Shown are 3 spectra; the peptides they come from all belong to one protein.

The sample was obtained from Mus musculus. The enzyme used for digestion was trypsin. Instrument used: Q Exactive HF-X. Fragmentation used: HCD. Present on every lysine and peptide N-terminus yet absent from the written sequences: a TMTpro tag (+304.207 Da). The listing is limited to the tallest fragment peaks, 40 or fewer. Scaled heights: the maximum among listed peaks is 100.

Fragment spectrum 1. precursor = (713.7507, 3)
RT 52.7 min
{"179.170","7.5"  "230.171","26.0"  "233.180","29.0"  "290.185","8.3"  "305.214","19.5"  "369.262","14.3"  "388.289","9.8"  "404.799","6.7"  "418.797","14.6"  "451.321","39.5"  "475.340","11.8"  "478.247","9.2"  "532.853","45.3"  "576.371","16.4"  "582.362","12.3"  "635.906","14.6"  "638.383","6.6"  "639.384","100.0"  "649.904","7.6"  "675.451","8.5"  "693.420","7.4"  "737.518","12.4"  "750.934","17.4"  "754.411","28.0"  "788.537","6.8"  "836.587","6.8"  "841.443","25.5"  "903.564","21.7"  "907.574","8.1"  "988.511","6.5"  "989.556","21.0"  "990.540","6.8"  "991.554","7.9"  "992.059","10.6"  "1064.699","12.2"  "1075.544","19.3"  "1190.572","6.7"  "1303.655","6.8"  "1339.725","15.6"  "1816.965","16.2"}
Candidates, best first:
1) KVLDSFSN[+0.9840]GMK 0.99
What each peak is: y1+ 451.321, y2+ 582.362, y3+ 639.384, y4+ 754.411, y5+ 841.443, y6+ 988.511, y7+ 1075.544, y8+ 1190.572, y9+ 1303.655, b1+ 737.518, b1++ 369.262, b2+ 836.587, b2++ 418.797, b3++ 475.340, b4+ 1064.699, b4++ 532.853, b5++ 576.371, b6++ 649.904, b7++ 693.420, b8++ 750.934, tag ion 305.214

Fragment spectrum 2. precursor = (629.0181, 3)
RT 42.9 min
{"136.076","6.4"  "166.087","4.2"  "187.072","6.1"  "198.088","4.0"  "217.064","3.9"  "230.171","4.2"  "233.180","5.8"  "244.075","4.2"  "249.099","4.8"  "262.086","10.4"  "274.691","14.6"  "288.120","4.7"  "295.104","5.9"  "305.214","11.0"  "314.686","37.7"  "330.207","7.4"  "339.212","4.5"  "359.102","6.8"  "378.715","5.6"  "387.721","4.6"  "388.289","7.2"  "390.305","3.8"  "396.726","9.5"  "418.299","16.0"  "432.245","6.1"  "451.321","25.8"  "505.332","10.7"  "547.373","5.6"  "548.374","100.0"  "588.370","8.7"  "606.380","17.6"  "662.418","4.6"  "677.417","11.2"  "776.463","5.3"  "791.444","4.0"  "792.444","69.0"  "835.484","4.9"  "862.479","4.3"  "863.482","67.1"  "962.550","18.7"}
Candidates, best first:
1) LSTADAVM[+15.9949]NNPK 0.99
What each peak is: y1+ 451.321, y2+ 548.374, y2++ 274.691, y3+ 662.418, y4+ 776.463, b1+ 418.299, b2+ 505.332, b3+ 606.380, b4+ 677.417, b5+ 792.444, b6+ 863.482, b7+ 962.550, b3-H2O+ 588.370, a1+ 390.305, a6+ 835.484, AD internal 187.072, M[+15.9949]N internal 262.086, TAD internal 288.120, tag ion 305.214

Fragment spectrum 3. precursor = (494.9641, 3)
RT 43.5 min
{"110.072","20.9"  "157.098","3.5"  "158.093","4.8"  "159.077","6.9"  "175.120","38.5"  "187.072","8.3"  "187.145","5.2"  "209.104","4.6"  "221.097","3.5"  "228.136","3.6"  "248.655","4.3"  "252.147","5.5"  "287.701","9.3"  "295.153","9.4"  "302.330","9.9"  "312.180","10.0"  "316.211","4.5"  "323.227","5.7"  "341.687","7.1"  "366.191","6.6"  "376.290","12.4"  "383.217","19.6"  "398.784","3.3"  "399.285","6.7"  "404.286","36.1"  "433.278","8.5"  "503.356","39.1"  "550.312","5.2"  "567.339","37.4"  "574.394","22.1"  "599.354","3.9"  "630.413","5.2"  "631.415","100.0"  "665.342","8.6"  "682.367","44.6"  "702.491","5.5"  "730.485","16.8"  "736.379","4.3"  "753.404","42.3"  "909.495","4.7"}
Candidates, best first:
1) VVAGVAN[+0.9840]ALAHR 0.99
What each peak is: y1+ 175.120, y2+ 312.180, y3+ 383.217, y4++ 248.655, y5+ 567.339, y6+ 682.367, y6++ 341.687, y7+ 753.404, y9+ 909.495, b1+ 404.286, b2+ 503.356, b3+ 574.394, b4+ 631.415, b5+ 730.485, y1-NH3+ 158.093, y2-NH3+ 295.153, y3-NH3+ 366.191, y5-NH3+ 550.312, y6-NH3+ 665.342, y7-NH3+ 736.379, a1+ 376.290, a5+ 702.491, GV internal 157.098, AN[+0.9840]-CO internal 159.077, AN[+0.9840] internal 187.072, AH internal 209.104, VAG internal 228.136, H immonium 110.072

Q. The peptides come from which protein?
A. Hemoglobin subunit beta (HBB, P02070, Bos taurus).

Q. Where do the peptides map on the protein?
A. LSTADAVMNNPK (47-58), KVLDSFSNGMK (65-75), VVAGVANALAHR (132-143).

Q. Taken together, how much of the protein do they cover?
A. Coverage 24% (35/145 residues).